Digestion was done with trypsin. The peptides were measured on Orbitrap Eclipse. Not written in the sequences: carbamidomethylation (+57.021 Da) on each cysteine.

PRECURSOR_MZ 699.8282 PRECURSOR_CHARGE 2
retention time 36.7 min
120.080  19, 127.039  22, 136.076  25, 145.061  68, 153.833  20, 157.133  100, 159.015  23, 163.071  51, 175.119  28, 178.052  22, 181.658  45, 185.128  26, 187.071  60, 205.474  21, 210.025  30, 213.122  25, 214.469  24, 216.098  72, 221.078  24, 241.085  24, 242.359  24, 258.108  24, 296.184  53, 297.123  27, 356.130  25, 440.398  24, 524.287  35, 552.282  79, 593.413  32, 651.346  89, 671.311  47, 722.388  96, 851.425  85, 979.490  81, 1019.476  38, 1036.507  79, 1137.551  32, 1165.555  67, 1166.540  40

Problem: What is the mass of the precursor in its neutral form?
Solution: Neutral mass = 2 × (m/z − 1.00728) = 1397.642 Da.

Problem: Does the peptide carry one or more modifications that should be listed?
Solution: No modification to report.

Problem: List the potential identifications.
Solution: AITEHVAEQGEAGS
How sure: very high, 99%

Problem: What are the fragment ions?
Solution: 145.061 -> y_2-H2O; 157.133 -> a_2; 163.071 -> y_2; 185.128 -> b_2; 187.071 -> internal GE; 216.098 -> y_3-H2O; 258.108 -> internal EQ; 524.287 -> a_5; 552.282 -> b_5; 651.346 -> b_6; 722.388 -> b_7; 851.425 -> b_8; 979.490 -> b_9; 1019.476 -> b_10-NH3; 1036.507 -> b_10; 1137.551 -> a_11; 1165.555 -> b_11

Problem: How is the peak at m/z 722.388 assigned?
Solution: The signal at m/z 722.388 corresponds to b_7, namely the first 7 residues (AITEHVA), charge 1+.

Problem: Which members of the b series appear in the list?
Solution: b2, b5, b6, b7, b8, b9, b10 and b11.

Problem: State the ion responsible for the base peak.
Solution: That's a_2 at m/z 157.133, in other words the first 2 residues (AI), charge 1+, minus CO.

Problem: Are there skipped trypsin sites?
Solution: None.